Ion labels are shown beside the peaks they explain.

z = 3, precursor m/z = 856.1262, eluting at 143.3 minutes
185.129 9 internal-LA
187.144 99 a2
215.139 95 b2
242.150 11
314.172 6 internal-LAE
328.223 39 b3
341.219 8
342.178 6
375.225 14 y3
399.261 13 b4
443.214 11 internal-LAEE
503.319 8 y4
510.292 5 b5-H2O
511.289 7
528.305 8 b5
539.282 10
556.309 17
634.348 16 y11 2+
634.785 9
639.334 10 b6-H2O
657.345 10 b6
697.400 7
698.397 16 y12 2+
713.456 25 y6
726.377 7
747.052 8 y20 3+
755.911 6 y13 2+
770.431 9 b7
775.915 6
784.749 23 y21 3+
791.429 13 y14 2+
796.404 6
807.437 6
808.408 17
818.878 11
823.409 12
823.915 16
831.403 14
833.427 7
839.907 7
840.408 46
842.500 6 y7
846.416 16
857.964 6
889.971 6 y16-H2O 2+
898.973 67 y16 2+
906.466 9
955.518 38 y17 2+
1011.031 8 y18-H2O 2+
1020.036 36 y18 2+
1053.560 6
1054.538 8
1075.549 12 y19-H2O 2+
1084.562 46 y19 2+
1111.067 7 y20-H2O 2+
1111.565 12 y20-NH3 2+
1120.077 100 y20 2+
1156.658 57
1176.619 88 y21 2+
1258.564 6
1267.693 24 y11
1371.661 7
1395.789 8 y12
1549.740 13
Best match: TLLAEEISQADKPQAEEPLKKDI
How sure: 99%
Modifications: none | Calculated monoisotopic mass: 2565.3538 Da | Precursor mass error: +1.2 ppm | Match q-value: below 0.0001 | Precursor neutral mass: 2565.357 Da

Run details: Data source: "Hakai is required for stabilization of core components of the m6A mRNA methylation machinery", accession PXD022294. Species of origin: Drosophila melanogaster. Sample conditions: strain: S2R+; material: cells; genotype: control knockdown (lacZ dsRNA). Protein digestion was performed with trypsin. Instrument: Q Exactive Plus (fragmentation by HCD).